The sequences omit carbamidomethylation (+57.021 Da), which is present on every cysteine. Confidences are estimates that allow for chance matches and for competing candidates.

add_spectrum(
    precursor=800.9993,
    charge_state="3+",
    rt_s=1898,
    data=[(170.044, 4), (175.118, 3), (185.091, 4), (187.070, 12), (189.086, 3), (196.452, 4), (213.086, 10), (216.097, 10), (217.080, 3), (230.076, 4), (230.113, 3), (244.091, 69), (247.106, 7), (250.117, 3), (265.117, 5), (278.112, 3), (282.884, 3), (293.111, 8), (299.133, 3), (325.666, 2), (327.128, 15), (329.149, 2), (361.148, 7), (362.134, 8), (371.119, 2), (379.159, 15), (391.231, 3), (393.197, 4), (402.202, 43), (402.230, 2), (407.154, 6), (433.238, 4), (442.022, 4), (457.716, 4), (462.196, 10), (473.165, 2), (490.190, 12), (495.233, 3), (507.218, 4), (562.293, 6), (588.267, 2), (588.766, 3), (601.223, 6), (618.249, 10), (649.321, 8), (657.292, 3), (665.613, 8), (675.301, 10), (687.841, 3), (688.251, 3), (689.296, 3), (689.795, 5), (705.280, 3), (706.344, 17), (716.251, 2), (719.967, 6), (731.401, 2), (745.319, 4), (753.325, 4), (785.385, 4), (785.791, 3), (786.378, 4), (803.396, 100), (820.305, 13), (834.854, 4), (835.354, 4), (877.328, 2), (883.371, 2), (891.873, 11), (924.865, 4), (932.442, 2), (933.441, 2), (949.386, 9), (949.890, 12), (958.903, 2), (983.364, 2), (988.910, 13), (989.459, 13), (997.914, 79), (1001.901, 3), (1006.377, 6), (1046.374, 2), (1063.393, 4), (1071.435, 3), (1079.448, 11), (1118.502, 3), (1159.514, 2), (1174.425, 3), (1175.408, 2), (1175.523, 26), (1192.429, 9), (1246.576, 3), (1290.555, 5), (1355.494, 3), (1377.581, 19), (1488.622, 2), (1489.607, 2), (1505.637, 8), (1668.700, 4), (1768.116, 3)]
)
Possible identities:
#1 GGEYPDNYQSDGEGEPGSGSRDK: almost certain
Mods: none; Molecular formula: C97H141N29O43; Precursor error: +0.9 ppm; Explained intensity: 77%; Backbone bonds with an ion: 16 of 22; Source protein: Y box binding protein 1 (YBX1, A0A671THS3); Species: Sparus aurata; Measured neutral mass: 2399.976 Da; Residues whose order the peaks leave open: G1-E3, G19-K23
Fragment ions: 803.396 (y8); 997.914 (y19(2+)); 244.091 (b3); 402.202 (y8(2+)); 1175.523 (y12); 1377.581 (y14); 706.344 (y7); 379.159 (a4); 327.128 (internal-PDN); 988.910 (y19-H2O(2+)); 989.459 (y10); 949.890 (y18(2+) M+1); 187.070 (internal-GE); 490.190 (internal-YPDN); 891.873 (y17(2+)); 1079.448 (y20(2+)); 618.249 (internal-PDNYQ); 213.086 (internal-PD); 216.097 (a3); 949.386 (y18(2+)); 649.321 (y6); 1505.637 (y15); 293.111 (internal-EY); 407.154 (b4); 562.293 (y5); 719.967 (y20(3+)); 601.223 (b6-H2O); 1006.377 (b9-H2O); 1290.555 (y13); 265.117 (internal-EY-CO); 689.795 (y14(2+) M+1); 785.385 (y8-H2O); 835.354 (y16(2+) M+1); 1668.700 (y16); 185.091 (internal-PD-CO); 753.325 (y15(2+)); 457.716 (y9-H2O(2+)); 834.854 (y16(2+)); 230.076 (internal-DN); 393.197 (y8-H2O(2+)); 705.280 (internal-PDNYQS); 250.117 (internal-NY-CO); 1118.502 (y11); 689.296 (y14(2+)); 299.133 (internal-PGSG); 278.112 (internal-NY); 495.233 (y10(2+)); 588.766 (y12(2+) M+1); 933.441 (y9 M+1); 932.442 (y9); 716.251 (b7-NH3); 1488.622 (y15-NH3); 588.267 (y12(2+))

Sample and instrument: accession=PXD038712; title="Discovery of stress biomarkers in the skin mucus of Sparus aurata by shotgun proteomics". The biological source of the sample is Sparus aurata. Sample conditions: material: skin mucus; treatment: hypoxia. The proteins had been digested by trypsin. The instrument was Q Exactive.